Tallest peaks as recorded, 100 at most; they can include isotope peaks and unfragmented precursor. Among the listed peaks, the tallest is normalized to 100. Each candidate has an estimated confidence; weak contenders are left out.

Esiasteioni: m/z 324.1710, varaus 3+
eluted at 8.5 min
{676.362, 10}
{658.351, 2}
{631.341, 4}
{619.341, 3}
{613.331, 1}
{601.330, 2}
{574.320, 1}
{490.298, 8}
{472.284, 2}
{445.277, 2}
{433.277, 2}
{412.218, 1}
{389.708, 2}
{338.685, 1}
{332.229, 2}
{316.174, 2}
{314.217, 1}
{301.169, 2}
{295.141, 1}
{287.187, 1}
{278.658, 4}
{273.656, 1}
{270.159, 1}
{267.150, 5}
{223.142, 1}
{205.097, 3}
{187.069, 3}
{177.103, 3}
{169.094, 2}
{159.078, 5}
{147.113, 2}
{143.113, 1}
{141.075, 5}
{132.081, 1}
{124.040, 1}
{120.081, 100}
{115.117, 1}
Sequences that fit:
1. FFGEGTK(+57.02)K	good, 90%
Calculated monoisotopic mass: 969.4920 Da | Error: -0.8 ppm | Matched intensity: 79% | Backbone bonds with an ion: 7 of 7 | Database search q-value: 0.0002 | Protein match: Apolipoprotein B-100 (APOB, P04114) | Protein's organism: Homo sapiens | Neutral mass: 969.491 Da | Order not fixed by the main ion series: none
Peak labels: 120.081 Imm-F, 147.113 y1, 177.103 int(FG-CO), 205.097 int(FG), 267.150 a2, 295.141 b2, 301.169 y5-H2O 2+, 314.217 y2-H2O, 332.229 y2, 338.685 y6 2+, 412.218 y7 2+, 433.277 y3, 472.284 y4-H2O, 490.298 y4, 601.330 y5-H2O, 619.341 y5, 658.351 y6-H2O, 676.362 y6

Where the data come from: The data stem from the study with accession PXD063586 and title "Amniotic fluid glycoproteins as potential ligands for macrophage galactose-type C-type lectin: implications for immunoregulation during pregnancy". The origin of the sample is Homo sapiens. Sample conditions: material: amniotic fluid. Cleaved with trypsin. Acquired on Orbitrap Exploris 480.